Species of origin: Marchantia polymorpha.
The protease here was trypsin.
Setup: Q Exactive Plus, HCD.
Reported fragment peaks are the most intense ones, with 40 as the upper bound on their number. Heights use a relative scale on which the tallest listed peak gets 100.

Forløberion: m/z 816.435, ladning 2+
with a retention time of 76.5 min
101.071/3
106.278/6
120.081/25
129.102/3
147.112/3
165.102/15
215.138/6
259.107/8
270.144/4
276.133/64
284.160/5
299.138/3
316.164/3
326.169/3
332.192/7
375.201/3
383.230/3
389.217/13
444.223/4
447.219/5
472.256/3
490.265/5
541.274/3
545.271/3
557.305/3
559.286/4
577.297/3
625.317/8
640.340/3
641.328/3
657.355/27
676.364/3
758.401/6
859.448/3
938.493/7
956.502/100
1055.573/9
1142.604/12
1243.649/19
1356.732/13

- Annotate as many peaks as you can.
  147.11	y1 +K
332.19	y3 +GQ
447.22	y4 +D
657.36	y6 +PI
758.40	y7 +T
859.45	y8 +T
956.50	y9 +P
1055.57	y10 +V
1142.60	y11 +S
1243.65	y12 +T
1356.73	y13 +I
276.13	b2 +FQ
389.22	b3 +I
490.27	b4 +T
577.30	b5 +S
676.36	b6 +V
129.10	y1-H2O
938.49	y9-H2O
259.11	b2-NH3
472.26	b4-H2O
559.29	b5-H2O
215.14	internal-IT
284.16	internal-SVP
326.17	internal-PID
625.32	internal-PTTPID
101.07	immonium Q
120.08	immonium F

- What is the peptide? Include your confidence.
  FQITSVPTTPIDGQK (very strong, 99%)

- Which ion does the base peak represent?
  m/z 956.502 is labelled y9, which refers to the last 9 residues (PTTPIDGQK), charge 1+.

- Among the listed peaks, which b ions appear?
  b2, b3, b4, b5 and b6.

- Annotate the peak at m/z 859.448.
  mz=859.448; ion=y8; description=the last 8 residues (TTPIDGQK), charge 1+